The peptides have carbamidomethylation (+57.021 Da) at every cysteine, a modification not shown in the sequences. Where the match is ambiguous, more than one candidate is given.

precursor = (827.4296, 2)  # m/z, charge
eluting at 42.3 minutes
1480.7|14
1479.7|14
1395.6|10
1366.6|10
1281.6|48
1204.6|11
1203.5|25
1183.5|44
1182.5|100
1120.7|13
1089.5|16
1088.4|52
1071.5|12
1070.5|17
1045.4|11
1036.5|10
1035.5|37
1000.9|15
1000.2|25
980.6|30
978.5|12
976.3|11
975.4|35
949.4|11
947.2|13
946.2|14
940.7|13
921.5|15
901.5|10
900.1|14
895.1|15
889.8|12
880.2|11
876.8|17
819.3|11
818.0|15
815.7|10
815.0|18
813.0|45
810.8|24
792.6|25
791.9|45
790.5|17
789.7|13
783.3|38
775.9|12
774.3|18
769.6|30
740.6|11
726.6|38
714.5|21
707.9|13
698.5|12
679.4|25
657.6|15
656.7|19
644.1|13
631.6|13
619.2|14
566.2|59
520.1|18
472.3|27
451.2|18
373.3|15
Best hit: DSGLVFDQLIDYLR, probability 99%
Calculated monoisotopic mass: 1652.8410 Da; Precursor mass error: +2.2 ppm; Explained intensity: 47%; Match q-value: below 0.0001; Protein: DNA-directed DNA polymerase (B2M23_11710, A0AAC9QUS2); Measured neutral mass: 1652.845 Da; Residues the ladder does not order: D1-S2, G3-L4, D7-L9
Ion assignments: {"y3": 451.2, "b5": 472.3, "y4": 566.2, "b6": 619.2, "y5": 679.4, "y12(2+)": 726.6, "b9": 975.4, "b9 M+1": 976.3, "y8": 1035.5, "y8 M+1": 1036.5, "b10-18": 1070.5, "b10-18 M+1": 1071.5, "b10": 1088.4, "b10 M+1": 1089.5, "y9": 1182.5, "y9 M+1": 1183.5, "b11": 1203.5, "b11 M+1": 1204.6, "y10": 1281.6, "b12": 1366.6, "b13": 1479.7, "b13 M+1": 1480.7}

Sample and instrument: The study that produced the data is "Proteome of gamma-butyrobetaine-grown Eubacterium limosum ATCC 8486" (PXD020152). Material from Eubacterium limosum was analysed. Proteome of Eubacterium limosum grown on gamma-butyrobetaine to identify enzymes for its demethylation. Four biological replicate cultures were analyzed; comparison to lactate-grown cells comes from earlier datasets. Experimental condition: strain: ATCC 8486; genome: CP019962.1; material: cells; treatment: gamma-butyrobetaine as growth substrate; dose: 50 mM; medium: defined anaerobic low salt medium. The protease used was trypsin. MS instrument: Orbitrap Fusion. MS2 resolution: low (0.5 m/z tolerance).